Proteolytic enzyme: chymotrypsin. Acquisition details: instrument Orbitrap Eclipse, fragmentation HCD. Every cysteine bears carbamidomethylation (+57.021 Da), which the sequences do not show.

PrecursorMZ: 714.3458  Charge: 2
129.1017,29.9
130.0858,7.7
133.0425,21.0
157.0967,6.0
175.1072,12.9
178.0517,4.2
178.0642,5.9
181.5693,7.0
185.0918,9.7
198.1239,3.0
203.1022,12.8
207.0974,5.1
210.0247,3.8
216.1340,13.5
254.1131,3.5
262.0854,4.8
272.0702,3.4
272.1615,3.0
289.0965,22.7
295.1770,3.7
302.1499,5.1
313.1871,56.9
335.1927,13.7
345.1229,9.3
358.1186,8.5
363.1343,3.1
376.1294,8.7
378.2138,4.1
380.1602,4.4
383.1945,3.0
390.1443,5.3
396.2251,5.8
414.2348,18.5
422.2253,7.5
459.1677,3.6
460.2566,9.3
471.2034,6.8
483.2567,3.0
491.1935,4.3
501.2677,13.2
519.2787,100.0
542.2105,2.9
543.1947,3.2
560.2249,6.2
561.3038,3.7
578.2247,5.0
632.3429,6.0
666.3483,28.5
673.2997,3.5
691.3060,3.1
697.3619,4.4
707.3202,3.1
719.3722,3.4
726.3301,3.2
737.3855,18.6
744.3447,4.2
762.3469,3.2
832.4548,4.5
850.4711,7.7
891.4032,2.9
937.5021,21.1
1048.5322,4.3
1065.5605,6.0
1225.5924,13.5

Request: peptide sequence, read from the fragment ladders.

The 2+ precursor at m/z 714.3458 corresponds to a neutral mass of 1426.677 Da.

y ladder from the C-terminus, baseline water + proton = 19.018:
y2 207.0974: +188.0796 = a gap that fits G + M, or S + T (order open)
y3 335.1927: +128.0953 = K
y4 422.2253: +87.0326 = S
y5 519.2787: +97.0534 = P
y6 666.3483: +147.0696 = F
y7 737.3855: +71.0372 = A
y8 850.4711: +113.0856 = L/I
y9 937.5021: +87.0310 = S
y10 1065.5605: +128.0584 = Q
y11 1225.5924: +160.0319 = C(+57.02)
The last y ion falls 202.09 short of MH+, which corresponds to a gap that fits A + M, or T + T (order open)

b ladder from the N-terminus, baseline proton = 1.007:
b2 203.1022: +202.0949 = a gap that fits A + M, or T + T (order open)
b3 363.1343: +160.0321 = C(+57.02)
b4 491.1935: +128.0592 = Q
b5 578.2247: +87.0312 = S
b6 691.3060: +113.0813 = L/I
b7 762.3469: +71.0409 = A

These singly charged ions give only part of the sequence: [202.0949]CQSLAFPSK[188.0796]. Any L could be I.

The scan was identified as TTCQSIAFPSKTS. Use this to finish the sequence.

The gap of 202.0949 is TT, calculated 202.095.
The gap of 188.0796 is TS, calculated 188.080.
Its calculated mass is 1426.676 Da, and the precursor gives 1426.677.

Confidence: firm
Peaks accounted for: imm(C(cam)) (133.0425), a2 (175.1072), b2-H2O (185.0918), internal SK-H2O (198.1239), b2 (203.1022), y2 (207.0974), internal SK (216.1340), internal TC (262.0854), internal SIA (272.1615), internal CQ (289.0965), internal PSK-H2O (295.1770), internal PSK (313.1871), y3 (335.1927), b3-H2O (345.1229), internal CQS-H2O (358.1186), b3 (363.1343), internal CQS (376.1294), internal TCQ (390.1443), internal PSKT (414.2348), y4 (422.2253), internal FPSK (460.2566), b4 (491.1935), y5-H2O (501.2677), y5 (519.2787), b5 (578.2247), y6 (666.3483), b6-H2O (673.2997), b6 (691.3060), y7-H2O (719.3722), y7 (737.3855), b7 (762.3469), y8-H2O (832.4548), y8 (850.4711), b8-H2O (891.4032), y9 (937.5021), y10-NH3 (1048.5322), y10 (1065.5605), y11 (1225.5924)